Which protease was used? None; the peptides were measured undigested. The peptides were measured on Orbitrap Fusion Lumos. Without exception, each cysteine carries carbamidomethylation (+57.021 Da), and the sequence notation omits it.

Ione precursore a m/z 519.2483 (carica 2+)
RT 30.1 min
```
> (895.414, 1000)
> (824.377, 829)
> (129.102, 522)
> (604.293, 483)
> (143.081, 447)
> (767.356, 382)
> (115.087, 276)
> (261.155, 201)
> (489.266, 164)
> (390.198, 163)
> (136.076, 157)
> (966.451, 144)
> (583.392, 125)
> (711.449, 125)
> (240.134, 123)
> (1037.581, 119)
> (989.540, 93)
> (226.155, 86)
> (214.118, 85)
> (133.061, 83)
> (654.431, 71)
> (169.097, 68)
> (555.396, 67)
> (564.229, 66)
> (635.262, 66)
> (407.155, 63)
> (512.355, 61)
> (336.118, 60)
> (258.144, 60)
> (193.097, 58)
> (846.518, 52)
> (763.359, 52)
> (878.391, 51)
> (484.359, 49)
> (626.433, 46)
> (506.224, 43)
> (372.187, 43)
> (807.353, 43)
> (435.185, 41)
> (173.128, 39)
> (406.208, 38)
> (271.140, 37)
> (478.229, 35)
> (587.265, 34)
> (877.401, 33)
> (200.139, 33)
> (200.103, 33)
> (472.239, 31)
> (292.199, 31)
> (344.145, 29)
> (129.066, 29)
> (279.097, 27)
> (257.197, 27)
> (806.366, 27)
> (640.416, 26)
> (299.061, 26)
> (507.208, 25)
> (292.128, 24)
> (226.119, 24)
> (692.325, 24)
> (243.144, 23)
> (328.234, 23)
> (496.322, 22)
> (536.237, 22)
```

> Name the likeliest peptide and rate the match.
AAAGYDVEKN
ID confidence: very strong, 99%

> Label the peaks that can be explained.
- 115.087: a2
- 129.066: internal AG
- 133.061: y1
- 136.076: imm Y
- 143.081: b2
- 200.103: internal AAG
- 214.118: b3
- 240.134: internal EK-18
- 243.144: y2-18
- 258.144: internal EK
- 261.155: y2
- 271.140: b4
- 279.097: internal YD
- 292.128: internal AGY
- 336.118: internal GYD
- 344.145: internal DVE
- 372.187: y3-18
- 390.198: y3
- 407.155: internal AGYD
- 435.185: internal GYDV
- 472.239: y4-17
- 489.266: y4
- 507.208: internal YDVE
- 587.265: y5-17
- 604.293: y5
- 767.356: y6
- 806.366: y7-18
- 807.353: y7-17
- 824.377: y7
- 877.401: y8-18
- 878.391: y8-17
- 895.414: y8
- 966.451: y9